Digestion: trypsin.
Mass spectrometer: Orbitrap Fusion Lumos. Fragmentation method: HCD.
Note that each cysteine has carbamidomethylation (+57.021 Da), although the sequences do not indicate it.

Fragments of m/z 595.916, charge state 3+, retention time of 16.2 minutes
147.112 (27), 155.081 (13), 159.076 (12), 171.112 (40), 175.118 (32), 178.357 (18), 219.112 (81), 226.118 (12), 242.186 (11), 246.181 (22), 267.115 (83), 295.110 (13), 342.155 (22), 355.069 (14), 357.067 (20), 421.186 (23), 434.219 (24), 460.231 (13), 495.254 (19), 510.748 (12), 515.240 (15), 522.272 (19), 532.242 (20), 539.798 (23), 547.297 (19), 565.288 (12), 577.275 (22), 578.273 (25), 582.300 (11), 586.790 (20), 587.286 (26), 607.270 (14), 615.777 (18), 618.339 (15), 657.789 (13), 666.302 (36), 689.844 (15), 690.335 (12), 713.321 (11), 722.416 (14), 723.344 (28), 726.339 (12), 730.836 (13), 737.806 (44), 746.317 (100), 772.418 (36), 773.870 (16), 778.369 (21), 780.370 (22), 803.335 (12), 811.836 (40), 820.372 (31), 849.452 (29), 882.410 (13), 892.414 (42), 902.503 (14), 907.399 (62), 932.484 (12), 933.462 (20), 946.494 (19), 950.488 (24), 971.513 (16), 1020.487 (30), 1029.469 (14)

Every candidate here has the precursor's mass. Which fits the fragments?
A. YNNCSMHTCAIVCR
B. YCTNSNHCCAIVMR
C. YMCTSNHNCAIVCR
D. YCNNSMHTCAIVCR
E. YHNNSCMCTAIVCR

Which one? C, YMCTSNHNCAIVCR. Series b and y, matched ions: 6 for A, 2 for B, 13 for C, 6 for D and 5 for E.

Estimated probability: 99%
Fragment matches:
| m/z | ion |
|---|---|
| 175.118 | y1 |
| 267.115 | a2 |
| 295.110 | b2 |
| 434.219 | y3 |
| 515.240 | y8 2+ |
| 547.297 | y4 |
| 615.777 | y10 2+ |
| 618.339 | y5 |
| 657.789 | y11-NH3 2+ |
| 666.302 | y11 2+ |
| 737.806 | y12-NH3 2+ |
| 746.317 | y12 2+ |
| 778.369 | y6 |
| 811.836 | y13 2+ |
| 892.414 | y7 |
| 1029.469 | y8 |